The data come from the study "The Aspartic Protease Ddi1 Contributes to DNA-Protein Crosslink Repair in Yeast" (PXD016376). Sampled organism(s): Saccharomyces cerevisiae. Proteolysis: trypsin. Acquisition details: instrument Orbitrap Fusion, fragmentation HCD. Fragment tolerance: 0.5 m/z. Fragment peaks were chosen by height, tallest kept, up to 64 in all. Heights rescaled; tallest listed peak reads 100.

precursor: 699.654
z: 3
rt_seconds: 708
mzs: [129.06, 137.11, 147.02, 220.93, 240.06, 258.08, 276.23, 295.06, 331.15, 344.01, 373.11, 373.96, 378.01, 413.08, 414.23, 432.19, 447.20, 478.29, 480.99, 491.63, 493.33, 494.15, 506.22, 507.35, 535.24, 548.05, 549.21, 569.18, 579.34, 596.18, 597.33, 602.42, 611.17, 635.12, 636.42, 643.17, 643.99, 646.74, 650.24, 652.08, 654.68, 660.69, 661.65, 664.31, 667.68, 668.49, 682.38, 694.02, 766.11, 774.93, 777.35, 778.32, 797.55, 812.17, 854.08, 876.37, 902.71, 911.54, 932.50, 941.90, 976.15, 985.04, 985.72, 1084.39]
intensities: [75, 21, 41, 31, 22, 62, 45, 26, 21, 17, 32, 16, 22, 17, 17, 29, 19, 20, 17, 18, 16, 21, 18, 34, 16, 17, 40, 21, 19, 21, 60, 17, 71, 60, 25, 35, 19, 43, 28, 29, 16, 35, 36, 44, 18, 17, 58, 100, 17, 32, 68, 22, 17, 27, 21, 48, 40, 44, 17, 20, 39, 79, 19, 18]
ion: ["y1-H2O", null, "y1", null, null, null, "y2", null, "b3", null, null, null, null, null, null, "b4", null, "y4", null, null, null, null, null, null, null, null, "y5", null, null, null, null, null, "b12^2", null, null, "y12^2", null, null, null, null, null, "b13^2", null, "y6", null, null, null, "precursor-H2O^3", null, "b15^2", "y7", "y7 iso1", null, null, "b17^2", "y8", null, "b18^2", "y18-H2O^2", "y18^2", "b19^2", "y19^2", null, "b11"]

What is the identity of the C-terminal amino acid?
Lysine, symbol K.

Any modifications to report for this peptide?
Nope.

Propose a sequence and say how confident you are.
KSDTAGHDSANHVIDASDEK, 0.99

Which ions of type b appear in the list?
b3, b4, b11, b12, b13, b15, b17, b18 and b19.

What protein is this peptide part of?
Kelch repeat-containing protein 1 (KEL1, P38853), residues 726 to 745.

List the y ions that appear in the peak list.
y1, y2, y4, y5, y6, y7, y8, y12, y18 and y19.

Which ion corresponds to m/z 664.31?
Ion: y6. m/z: 664.31. Corresponds to the last 6 residues (DASDEK), charge 1+.